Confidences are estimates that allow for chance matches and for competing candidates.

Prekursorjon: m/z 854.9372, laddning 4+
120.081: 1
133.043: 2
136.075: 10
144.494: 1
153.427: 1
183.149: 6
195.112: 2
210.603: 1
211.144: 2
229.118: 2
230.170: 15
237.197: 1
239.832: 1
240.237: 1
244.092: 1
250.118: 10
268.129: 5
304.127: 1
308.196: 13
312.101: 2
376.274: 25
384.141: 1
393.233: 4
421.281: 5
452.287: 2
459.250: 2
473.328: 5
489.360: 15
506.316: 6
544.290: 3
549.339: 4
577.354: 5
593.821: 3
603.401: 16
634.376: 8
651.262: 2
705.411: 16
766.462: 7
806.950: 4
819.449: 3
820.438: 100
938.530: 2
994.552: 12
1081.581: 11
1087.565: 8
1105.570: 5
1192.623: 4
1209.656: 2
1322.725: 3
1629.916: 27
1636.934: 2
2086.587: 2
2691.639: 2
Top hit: (tmt)-YLAGADPSTVEMC(cam)YPPIIQSGGNYNLK(tmt)
Estimated probability: 0.99
PTMs: a TMT 6/10/11-plex tag on the N-terminus, carbamidomethylation on C13 and a TMT 6/10/11-plex tag on K27 | Elemental formula: C147[13C]8H240N34[15N]2O46S2 | Bond coverage: 15 of 26 | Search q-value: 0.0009 | Measured neutral mass: 3415.720 Da | Order not shown by the fragments: P7-T9, V10-Y14, P15-I17, I18-Q19, G21-N23
Peaks accounted for:
* 820.438 = b6
* 1629.916 = y13
* 376.274 = y1
* 705.411 = b5
* 603.401 = y3
* 230.170 = cleaved tag
* 489.360 = y2
* 308.196 = internal PPI
* 994.552 = y7
* 1081.581 = y8
* 136.075 = immonium Y
* 1087.565 = b9-H2O
* 634.376 = b4
* 766.462 = y4
* 183.149 = internal PI-CO
* 506.316 = b2
* 1105.570 = b9
* 577.354 = b3
* 421.281 = internal PPII
* 393.233 = b1
* 549.339 = internal PPIIQ
* 1192.623 = y9-NH3
* 806.950 = y13-NH3^2
* 1322.725 = y10
* 211.144 = internal PI
* 229.118 = internal VE
* 195.112 = internal PP
* 452.287 = internal PIIQ
* 133.043 = immonium C(cam)
* 244.092 = internal GAD

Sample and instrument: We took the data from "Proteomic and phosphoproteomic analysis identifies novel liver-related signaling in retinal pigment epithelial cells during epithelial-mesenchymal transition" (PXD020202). The biological source of the sample is Homo sapiens. Sample details: strain: hiPSC-derived retinal pigment epithelium (from IMR-90 fibroblast iPSCs); material: cells. Digestion of the proteins employed trypsin. Recorded on Q Exactive. Note that fragments of known charge are reported as if singly charged.